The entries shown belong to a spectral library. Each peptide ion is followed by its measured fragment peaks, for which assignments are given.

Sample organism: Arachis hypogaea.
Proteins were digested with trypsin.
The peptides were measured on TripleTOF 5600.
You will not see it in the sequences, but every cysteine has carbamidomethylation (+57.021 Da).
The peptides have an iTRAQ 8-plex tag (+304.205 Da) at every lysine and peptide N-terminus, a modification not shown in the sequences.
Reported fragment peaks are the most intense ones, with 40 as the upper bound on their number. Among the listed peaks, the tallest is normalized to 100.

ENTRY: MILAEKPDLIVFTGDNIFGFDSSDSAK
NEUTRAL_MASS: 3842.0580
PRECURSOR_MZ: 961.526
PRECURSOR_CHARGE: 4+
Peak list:
143.10: 22
145.10: 27
147.11: 24
177.10: 15
201.18: 55
203.19: 23
205.10: 16
205.19: 21
219.20: 48
221.20: 20
255.09: 18
305.22: 45 = intact tag
326.17: 26 = internal PDL
436.26: 100 = b1
451.31: 56 = y1
451.33: 26
549.34: 52 = b2
609.38: 27 = y3
609.40: 34
662.43: 30 = b3
662.45: 17
724.41: 26 = y4
733.46: 25 = b4
811.46: 19 = y5
862.50: 21 = b5
898.46: 25
916.55: 18 = b11^2+
916.58: 32
917.06: 31 = b11^2+ isotope
1013.51: 31 = y7
1183.69: 20 = b16^2+
1217.60: 34 = y9
1294.80: 60 = b6
1506.88: 71 = b8
1506.94: 20
1619.95: 45 = b9
1620.00: 25
1733.01: 48
1733.08: 59 = b10
1979.18: 20 = b12
END
Certainty: very strong

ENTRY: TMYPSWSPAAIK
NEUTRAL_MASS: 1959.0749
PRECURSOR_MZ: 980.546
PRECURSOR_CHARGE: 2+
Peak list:
143.10: 6
201.18: 7
219.19: 9
221.19: 3
305.21: 4 = intact tag
353.06: 3
376.24: 3
388.25: 4
406.26: 4 = b1
451.31: 4
451.32: 10 = y1
451.34: 5
505.28: 4
505.30: 4
537.30: 5 = b2
538.35: 5
564.16: 3
564.41: 3 = y2
618.37: 4
653.38: 5
672.36: 5 = a3
672.39: 3
700.35: 4
700.37: 13 = b3
731.44: 3
731.47: 3
735.34: 4
803.53: 6 = y5
803.56: 5
894.50: 3
952.52: 4
971.47: 3
1067.54: 3
1260.68: 4
1260.73: 7 = y9
1260.78: 5
1423.78: 3 = y10
1943.10: 4
1958.95: 8
1960.05: 100
END
Certainty: very strong

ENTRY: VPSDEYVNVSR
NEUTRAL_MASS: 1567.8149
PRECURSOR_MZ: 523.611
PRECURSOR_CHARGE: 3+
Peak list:
110.07: 18
136.07: 46 = imm Y
141.10: 11
143.10: 16
145.11: 17
147.11: 13
157.10: 9
158.09: 8 = y1-NH3
163.11: 8
175.12: 23 = y1
186.12: 12
201.18: 45
203.18: 13
214.12: 18
219.19: 23
235.14: 11
245.12: 13 = y2-NH3
262.15: 8 = y2
282.11: 9 = internal PSD-H2O
300.12: 13 = internal PSD
304.23: 20
305.21: 17
305.21: 25
376.28: 13 = a1
404.28: 100 = b1
434.26: 47
451.31: 15
451.32: 22
458.23: 8 = y4-NH3
475.26: 45 = y4
477.26: 11
547.34: 34
574.33: 24 = y5
574.35: 9
580.36: 15
618.38: 24
737.38: 12 = y6
737.41: 14
832.46: 8
866.44: 8 = y7
END
Certainty: very strong

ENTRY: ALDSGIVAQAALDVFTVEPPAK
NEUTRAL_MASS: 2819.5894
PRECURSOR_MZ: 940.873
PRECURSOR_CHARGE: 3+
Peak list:
145.11: 7
200.10: 16 = internal AQ
201.18: 15
203.19: 6
219.20: 12
231.11: 6
259.10: 9
271.14: 9 = internal AQA
299.18: 7
305.21: 8
376.25: 16 = b1
431.25: 7
451.31: 23
451.33: 9 = y1
498.27: 8
522.35: 8 = y2
604.37: 15 = b3
615.84: 10
619.40: 10
619.42: 11
651.36: 7
716.46: 100 = y4
717.44: 12
717.48: 15
748.42: 36 = b5
827.48: 8 = y5-H2O
827.51: 8
845.50: 11 = y5
861.50: 75 = b6
861.53: 16
960.54: 16
960.57: 17 = b7
960.58: 39
1031.60: 36 = b8
1031.62: 15
1159.64: 8
1159.67: 12 = b9
1159.68: 8
1159.71: 7
1230.70: 35 = b10
END
Certainty: very strong